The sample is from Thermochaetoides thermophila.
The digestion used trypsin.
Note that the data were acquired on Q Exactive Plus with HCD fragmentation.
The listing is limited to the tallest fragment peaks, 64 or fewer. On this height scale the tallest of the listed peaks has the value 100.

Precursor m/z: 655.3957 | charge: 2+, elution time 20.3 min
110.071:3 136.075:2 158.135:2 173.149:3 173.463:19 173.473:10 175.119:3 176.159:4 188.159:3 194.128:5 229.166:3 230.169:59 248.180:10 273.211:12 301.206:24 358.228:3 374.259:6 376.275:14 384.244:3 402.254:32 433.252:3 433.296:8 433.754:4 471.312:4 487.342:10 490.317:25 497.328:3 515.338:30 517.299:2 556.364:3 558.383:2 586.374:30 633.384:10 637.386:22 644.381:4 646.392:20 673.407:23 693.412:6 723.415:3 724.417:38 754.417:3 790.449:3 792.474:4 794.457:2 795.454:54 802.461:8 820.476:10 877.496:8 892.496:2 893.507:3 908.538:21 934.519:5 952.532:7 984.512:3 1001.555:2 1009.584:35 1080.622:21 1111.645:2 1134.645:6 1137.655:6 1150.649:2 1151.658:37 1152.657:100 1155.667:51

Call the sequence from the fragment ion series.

Converting the precursor at m/z 655.3957 (2+) to neutral mass gives 1308.777 Da.

y series, read from the C-terminus, starting from water plus a proton (19.018):
y1 376.275: +357.257 = K(+229.16)
y2 433.296: +57.021 = G
y3 490.317: +57.021 = G
y4 637.386: +147.069 = F
y5 724.417: +87.031 = S
y6 795.454: +71.037 = A
y7 908.538: +113.084 = L/I
y8 1009.584: +101.046 = T
Intact peptide (MH+) less the final y ion: 300.20 = A with the terminal +229.16

b series read N-terminus first; origin at a proton (1.007):
b1 301.206: +300.199 = A with the terminal +229.16
b2 402.254: +101.048 = T
b3 515.338: +113.084 = L/I
b4 586.374: +71.036 = A
b5 673.407: +87.033 = S
b6 820.476: +147.069 = F
b7 877.496: +57.020 = G
b8 934.519: +57.023 = G
Between the last b ion and the whole peptide (MH+ - H2O): 357.25 = K(+229.16)

Peptide matched to the spectrum: (+229.16)-ATIASFGGK(+229.16), computed mass 1308.781 Da. Caveat: nothing in these steps tells L from I.

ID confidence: secure, 99%
Assigned peaks:
376.275: y1
433.296: y2
490.317: y3
637.386: y4
724.417: y5
795.454: y6
908.538: y7
1009.584: y8
301.206: b1
402.254: b2
515.338: b3
586.374: b4
673.407: b5
820.476: b6
877.496: b7
934.519: b8
384.244: b2-H2O
497.328: b3-H2O
802.461: b6-H2O
273.211: a1
374.259: a2
487.342: a3
558.383: a4
646.392: parent-H2O++
230.169: cleaved tag